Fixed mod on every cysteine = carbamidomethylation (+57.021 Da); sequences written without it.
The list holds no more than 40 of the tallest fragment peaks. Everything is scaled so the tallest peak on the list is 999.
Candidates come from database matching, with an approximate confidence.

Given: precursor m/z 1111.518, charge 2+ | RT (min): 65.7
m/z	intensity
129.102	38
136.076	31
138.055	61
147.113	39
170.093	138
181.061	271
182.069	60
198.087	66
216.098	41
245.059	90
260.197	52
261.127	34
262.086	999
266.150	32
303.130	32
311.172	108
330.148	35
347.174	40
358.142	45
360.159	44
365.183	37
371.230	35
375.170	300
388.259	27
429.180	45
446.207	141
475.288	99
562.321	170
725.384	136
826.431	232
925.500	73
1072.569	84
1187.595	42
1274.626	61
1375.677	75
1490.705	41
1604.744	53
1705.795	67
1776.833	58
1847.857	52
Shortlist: {"NM[+15.9949]IAATNDTSDFVTYSSQLK": "99%"}
Mods: oxidation on M2; Formula: C94H148N24O36S; Cleavages seen: 18 of 19; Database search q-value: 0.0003; Source protein: Aspartate ammonia-lyase, putative (TDE_1993, Q73L72); Precursor neutral mass: 2221.021 Da; Order not fixed by the main ion series: N1-M2
Assignments: 129.102 = y1-H2O; 136.076 = imm. Y; 147.113 = y1; 198.087 = b2-CH4SO; 216.098 = internal TN; 245.059 = b2-NH3; 260.197 = y2; 261.127 = internal M[+15.9949]I; 262.086 = b2; 303.130 = internal SSQ; 311.172 = b3-CH4SO; 347.174 = a3; 358.142 = b3-NH3; 371.230 = y3-NH3; 375.170 = b3; 388.259 = y3; 429.180 = b4-NH3; 446.207 = b4; 475.288 = y4; 562.321 = y5; 725.384 = y6; 826.431 = y7; 925.500 = y8; 1072.569 = y9; 1187.595 = y10; 1274.626 = y11; 1375.677 = y12; 1490.705 = y13; 1604.744 = y14; 1705.795 = y15; 1776.833 = y16; 1847.857 = y17

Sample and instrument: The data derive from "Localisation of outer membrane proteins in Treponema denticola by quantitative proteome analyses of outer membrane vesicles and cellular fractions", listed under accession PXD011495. The sample analysed here came from Treponema denticola ATCC 35405. Sample conditions: strain: ATCC 35405. Digestion protease: trypsin. MS/MS on Q Exactive, fragmentation by HCD.